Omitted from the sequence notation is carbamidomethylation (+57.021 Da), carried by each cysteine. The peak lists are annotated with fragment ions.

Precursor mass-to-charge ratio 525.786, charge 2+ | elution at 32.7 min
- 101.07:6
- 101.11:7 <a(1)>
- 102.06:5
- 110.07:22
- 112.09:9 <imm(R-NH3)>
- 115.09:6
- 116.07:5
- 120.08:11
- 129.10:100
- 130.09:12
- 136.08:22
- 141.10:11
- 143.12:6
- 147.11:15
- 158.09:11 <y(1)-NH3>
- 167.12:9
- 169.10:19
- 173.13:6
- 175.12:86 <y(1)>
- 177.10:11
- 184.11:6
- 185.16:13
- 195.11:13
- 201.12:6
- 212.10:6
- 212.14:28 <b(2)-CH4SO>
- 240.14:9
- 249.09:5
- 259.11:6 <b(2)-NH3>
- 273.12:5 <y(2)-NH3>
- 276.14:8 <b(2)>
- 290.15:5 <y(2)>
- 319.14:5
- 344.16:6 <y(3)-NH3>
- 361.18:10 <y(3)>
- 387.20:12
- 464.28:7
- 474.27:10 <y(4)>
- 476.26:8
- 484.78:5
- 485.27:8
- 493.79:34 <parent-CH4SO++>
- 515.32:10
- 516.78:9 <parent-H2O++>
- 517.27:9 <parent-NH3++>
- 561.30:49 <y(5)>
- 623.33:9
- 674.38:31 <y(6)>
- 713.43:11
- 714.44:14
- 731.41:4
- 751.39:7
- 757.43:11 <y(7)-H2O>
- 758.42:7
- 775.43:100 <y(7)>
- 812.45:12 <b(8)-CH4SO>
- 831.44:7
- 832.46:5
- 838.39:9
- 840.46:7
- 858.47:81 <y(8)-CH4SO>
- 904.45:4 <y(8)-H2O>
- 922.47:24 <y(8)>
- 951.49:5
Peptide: KM(ox)TLSLADR
Assignment confidence: near certain
Mods: oxidation on M2; Elemental formula: C43H79N13O15S; Calculated monoisotopic mass: 1049.5539 Da; Matched intensity: 54%; Cleavages seen: 8 of 8; Residues whose order the peaks leave open: none

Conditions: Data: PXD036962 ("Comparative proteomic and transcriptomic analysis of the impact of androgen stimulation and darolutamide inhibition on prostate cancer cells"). Organism of origin: Homo sapiens. Digestion: trypsin. Mass spectrometer: Q Exactive Plus. Fragmentation method: HCD.